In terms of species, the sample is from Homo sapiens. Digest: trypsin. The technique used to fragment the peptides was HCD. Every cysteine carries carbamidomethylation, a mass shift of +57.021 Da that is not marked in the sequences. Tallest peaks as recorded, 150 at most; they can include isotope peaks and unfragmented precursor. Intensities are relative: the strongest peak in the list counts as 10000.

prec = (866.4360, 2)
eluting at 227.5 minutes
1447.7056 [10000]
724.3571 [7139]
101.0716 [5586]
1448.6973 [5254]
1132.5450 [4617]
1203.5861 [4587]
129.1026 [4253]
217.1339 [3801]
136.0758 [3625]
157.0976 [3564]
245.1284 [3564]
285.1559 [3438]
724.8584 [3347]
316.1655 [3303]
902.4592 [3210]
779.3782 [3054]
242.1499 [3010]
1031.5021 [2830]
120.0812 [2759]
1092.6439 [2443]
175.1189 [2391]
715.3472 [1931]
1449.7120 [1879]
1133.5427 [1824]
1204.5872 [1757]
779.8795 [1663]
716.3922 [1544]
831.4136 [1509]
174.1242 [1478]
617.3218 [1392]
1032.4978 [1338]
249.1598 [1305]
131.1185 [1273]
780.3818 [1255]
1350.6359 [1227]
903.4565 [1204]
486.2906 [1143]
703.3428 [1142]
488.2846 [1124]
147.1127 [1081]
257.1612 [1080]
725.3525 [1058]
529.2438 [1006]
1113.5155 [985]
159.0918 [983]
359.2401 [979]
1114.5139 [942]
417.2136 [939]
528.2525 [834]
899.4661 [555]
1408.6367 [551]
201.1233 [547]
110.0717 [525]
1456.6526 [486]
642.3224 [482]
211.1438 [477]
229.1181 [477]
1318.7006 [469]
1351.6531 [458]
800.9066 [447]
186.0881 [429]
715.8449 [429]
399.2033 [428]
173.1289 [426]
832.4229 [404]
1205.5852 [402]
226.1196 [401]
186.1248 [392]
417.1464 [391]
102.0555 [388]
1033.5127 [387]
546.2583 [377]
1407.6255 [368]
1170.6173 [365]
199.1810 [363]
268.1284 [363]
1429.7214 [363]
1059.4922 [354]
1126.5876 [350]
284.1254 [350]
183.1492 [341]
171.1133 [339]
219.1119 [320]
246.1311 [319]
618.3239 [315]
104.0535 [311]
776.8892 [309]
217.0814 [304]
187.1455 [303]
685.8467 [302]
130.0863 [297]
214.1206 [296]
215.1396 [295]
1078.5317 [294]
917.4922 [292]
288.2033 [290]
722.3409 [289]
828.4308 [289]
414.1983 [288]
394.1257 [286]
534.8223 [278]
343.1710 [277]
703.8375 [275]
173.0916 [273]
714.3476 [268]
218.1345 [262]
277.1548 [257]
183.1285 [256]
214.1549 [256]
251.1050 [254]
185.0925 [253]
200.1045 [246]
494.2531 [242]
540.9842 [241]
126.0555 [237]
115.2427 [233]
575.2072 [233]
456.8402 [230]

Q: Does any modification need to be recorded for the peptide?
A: Yes. Modification(s): carbamylation on the N-terminus.

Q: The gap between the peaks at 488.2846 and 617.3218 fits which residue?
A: The peaks are 129.0372 apart, matching glutamate (E) with residue mass 129.0426.

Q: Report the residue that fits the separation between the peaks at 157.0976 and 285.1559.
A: Peak-to-peak difference 128.0583; matches glutamine (Q), residue mass 128.0586.

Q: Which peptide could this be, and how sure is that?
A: (carb)-LQPFATEADVEEALR
ID confidence: almost certain

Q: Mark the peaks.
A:
101.07  immonium Q
102.06  immonium E
120.08  immonium F
129.10  a1
157.10  b1
173.09  internal AT
175.12  y1
201.12  internal VE-CO
217.13  internal PF-CO
218.13  internal PF-CO isotope
219.11  internal FA
226.12  internal QP
229.12  internal VE
245.13  internal PF
246.13  internal PF isotope
257.16  a2
268.13  b2-NH3
285.16  b2
288.20  y2
316.17  internal PFA
359.24  y3
417.21  internal PFAT
488.28  y4
546.26  internal PFATE
617.32  y5
618.32  y5 isotope
715.35  y13-H2O^2
715.84  y13-H2O^2 isotope
716.39  y6
724.36  y13^2
724.86  y13^2 isotope
779.38  y14-H2O^2
779.88  y14-H2O^2 isotope
780.38  y14-H2O^2 2nd isotope
831.41  y7
832.42  y7 isotope
902.46  y8
903.46  y8 isotope
1031.50  y9
1032.50  y9 isotope
1132.55  y10
1133.54  y10 isotope
1203.59  y11
1204.59  y11 isotope
1205.59  y11 2nd isotope
1447.71  y13
1448.70  y13 isotope
1449.71  y13 2nd isotope